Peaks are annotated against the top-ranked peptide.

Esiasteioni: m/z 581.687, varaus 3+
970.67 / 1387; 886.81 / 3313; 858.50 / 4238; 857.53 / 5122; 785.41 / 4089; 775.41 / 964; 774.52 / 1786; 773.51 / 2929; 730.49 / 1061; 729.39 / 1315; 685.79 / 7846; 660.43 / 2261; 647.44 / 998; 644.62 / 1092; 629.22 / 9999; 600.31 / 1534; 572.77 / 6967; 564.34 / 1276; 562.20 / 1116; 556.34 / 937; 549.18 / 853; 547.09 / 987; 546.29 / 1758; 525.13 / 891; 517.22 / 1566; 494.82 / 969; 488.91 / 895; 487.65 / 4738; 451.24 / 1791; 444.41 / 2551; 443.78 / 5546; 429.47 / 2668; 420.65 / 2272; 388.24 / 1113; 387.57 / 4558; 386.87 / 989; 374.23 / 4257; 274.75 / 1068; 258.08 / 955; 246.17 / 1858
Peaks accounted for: y2 246.17; y3 374.23; y7^2+ 429.47; b2 546.29; b7^2+ 572.77; y5 600.31; b8^2+ 629.22; b3 660.43; b9^2+ 685.79; y6 729.39; b4 773.51; b4 iso1 774.52; b11^2+ 785.41; y7 857.53; b5 886.81; y8 970.67
Assignment: (tmtpro)-LQNLIQELLQAR, probability 0.99
Elemental formula: C71[13C]7H136N20[15N]2O22; Calculated mass: 1742.0375 Da; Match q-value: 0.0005; Protein match: Calbindin (Calb1, P12658); Residues: 36-47; Protein's organism: Mus musculus; Neutral mass: 1742.039 Da; Peptide ends: one end was not made by the enzyme; Order not fixed by the main ion series: L1-Q2

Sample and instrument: The sample was prepared from Mus musculus. Recorded for this sample: material: retina; mixed conditions: nine mouse strains at 4, 12 and 18 months, both sexes, plus pooled carrier channel. Peptides were generated by digestion with trypsin. MS2 spectra: CID, acquired on Orbitrap Eclipse. Low-resolution MS/MS; allow 0.5 m/z on fragment masses.